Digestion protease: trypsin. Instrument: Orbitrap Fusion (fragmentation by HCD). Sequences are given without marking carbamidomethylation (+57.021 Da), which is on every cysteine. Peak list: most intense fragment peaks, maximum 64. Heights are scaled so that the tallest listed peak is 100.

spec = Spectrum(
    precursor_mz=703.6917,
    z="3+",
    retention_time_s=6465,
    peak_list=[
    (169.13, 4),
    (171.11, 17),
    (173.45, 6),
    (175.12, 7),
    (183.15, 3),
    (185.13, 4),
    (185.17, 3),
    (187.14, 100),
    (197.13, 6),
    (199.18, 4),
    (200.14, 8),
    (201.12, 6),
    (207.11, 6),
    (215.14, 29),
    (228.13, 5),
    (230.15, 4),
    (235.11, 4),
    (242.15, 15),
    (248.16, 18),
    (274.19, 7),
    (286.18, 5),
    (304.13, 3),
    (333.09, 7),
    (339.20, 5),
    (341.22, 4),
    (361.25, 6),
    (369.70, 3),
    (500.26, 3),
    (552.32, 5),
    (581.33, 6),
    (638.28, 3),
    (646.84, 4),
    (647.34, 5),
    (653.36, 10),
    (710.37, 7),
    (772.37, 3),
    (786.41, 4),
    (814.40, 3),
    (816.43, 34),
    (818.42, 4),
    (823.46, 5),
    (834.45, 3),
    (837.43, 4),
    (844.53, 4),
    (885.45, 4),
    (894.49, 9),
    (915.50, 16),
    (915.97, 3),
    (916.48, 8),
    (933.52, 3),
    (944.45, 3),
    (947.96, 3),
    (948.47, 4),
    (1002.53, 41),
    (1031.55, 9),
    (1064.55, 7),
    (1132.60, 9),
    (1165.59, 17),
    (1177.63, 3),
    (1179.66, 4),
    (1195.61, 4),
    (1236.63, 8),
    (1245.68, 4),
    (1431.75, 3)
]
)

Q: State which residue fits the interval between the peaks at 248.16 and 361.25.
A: Gap of 113.09 observed, consistent with residue mass 113.08 for leucine or isoleucine (L/I).

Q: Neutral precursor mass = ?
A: The m/z less the proton mass (1.00728), all multiplied by 3, is 2108.053 Da.

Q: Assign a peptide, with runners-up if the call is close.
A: TIASTGM(ox)DALTHAIEGYITK
Conf.: 99%
Runners-up: nothing close

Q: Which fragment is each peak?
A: 185.13 internal IA | 187.14 a2 | 197.13 b2-H2O | 215.14 b2 | 230.15 y2-H2O | 248.16 y2 | 286.18 b3 | 361.25 y3 | 581.33 y5 | 710.37 y6 | 786.41 y15-CH4SO++ | 818.42 y15++ | 823.46 y7 | 894.49 y8 | 915.97 y18-CH4SO++ | 947.96 y18++ | 948.47 y18++ 13C | 1031.55 y9 | 1132.60 y10 | 1245.68 y11 | 1431.75 y13
Probably mixed in: GLAYSVYTYLTR, 2+, precursor 703.87. Ions: 171.11 b2 | 175.12 y1 | 242.15 b3 | 552.32 y4 | 653.36 y5 | 816.43 y6 | 915.50 y7 | 1002.53 y8 | 1165.59 y9 | 1236.63 y10